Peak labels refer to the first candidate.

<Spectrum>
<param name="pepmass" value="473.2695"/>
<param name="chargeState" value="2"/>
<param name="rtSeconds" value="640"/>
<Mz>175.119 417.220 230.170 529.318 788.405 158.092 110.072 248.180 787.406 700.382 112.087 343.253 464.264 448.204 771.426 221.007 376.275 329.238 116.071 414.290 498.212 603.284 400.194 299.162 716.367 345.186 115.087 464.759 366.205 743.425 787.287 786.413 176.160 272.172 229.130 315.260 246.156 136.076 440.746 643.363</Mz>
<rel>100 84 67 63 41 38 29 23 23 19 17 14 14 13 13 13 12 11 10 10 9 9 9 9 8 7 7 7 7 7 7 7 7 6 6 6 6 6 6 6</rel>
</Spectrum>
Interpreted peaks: 175.119 = y1; 417.220 = y4; 230.170 = intact tag; 529.318 = b3; 158.092 = y1-NH3; 700.382 = b5; 112.087 = imm R-NH3; 343.253 = b1; 464.264 = precursor-H2O^2; 771.426 = b6; 414.290 = b2; 603.284 = y6; 400.194 = y4-NH3; 464.759 = precursor-NH3^2; 743.425 = a6; 229.130 = y2-NH3; 315.260 = a1; 246.156 = y2; 643.363 = b4
Peptide candidates:
1) (+229.16)-LADNGAR [0.99]
Modified residues: a TMT 6/10/11-plex tag on the N-terminus; Molecular formula: C36[13C]4H69N12[15N]O13; Precursor mass error: +0.2 ppm; Share of listed intensity explained: 66%; Bond coverage: 6 of 6; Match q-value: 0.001; Neutral mass: 944.524 Da; Order not shown by the fragments: none

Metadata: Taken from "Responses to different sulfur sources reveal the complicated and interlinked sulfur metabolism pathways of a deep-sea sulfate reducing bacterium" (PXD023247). The analysed material came from Oceanidesulfovibrio marinus. The sample: run type: fraction series; strain: CS1; material: cells. enzyme=trypsin. Instrument: Q Exactive Plus; fragmentation: HCD.